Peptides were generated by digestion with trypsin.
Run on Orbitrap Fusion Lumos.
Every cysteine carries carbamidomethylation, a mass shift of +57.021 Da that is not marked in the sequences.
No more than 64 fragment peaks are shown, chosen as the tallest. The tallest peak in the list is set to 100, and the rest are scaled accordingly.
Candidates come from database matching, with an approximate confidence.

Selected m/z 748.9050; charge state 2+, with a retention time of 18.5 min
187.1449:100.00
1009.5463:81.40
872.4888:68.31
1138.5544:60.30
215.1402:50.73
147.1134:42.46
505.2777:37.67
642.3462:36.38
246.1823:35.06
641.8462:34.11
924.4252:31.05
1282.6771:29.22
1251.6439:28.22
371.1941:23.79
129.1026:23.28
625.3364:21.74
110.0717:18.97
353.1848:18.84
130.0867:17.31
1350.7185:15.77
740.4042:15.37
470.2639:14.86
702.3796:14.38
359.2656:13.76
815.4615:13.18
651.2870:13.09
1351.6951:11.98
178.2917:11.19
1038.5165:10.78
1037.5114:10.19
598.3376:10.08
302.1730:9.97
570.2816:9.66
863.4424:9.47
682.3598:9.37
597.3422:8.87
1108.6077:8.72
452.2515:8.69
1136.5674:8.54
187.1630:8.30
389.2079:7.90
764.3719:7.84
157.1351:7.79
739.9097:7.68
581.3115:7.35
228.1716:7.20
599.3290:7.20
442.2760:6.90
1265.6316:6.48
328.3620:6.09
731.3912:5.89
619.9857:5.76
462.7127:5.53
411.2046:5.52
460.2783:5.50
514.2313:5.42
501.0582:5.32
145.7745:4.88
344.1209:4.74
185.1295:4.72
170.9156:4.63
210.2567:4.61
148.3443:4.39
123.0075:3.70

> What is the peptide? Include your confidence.
TISSVHGLNNDIVK (prob. 99%)

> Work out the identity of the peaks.
* 187.1449 = a2
* 1009.5463 = y9
* 872.4888 = y8
* 1138.5544 = b11
* 215.1402 = b2
* 147.1134 = y1
* 505.2777 = y9^2+
* 642.3462 = y12^2+ M+1
* 246.1823 = y2
* 641.8462 = y12^2+
* 1282.6771 = y12
* 1251.6439 = b12
* 371.1941 = b4-H2O
* 129.1026 = y1-H2O
* 625.3364 = b6
* 110.0717 = immonium H
* 130.0867 = y1-NH3
* 1350.7185 = b13
* 740.4042 = precursor-NH3^2+
* 470.2639 = b5-H2O
* 702.3796 = y6
* 359.2656 = y3
* 815.4615 = y7
* 598.3376 = y11^2+
* 302.1730 = b3
* 682.3598 = b7
* 597.3422 = a6
* 1108.6077 = y10
* 389.2079 = b4
* 739.9097 = precursor-H2O^2+
* 228.1716 = y2-H2O
* 1265.6316 = y12-NH3
* 344.1209 = NND internal

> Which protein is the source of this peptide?
Cytosolic carboxypeptidase 1 (AGTPBP1, Q9UPW5), residues 519 to 532.

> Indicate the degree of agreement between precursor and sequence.
Since the calculated m/z is 748.9070, the error works out to -2.7 ppm.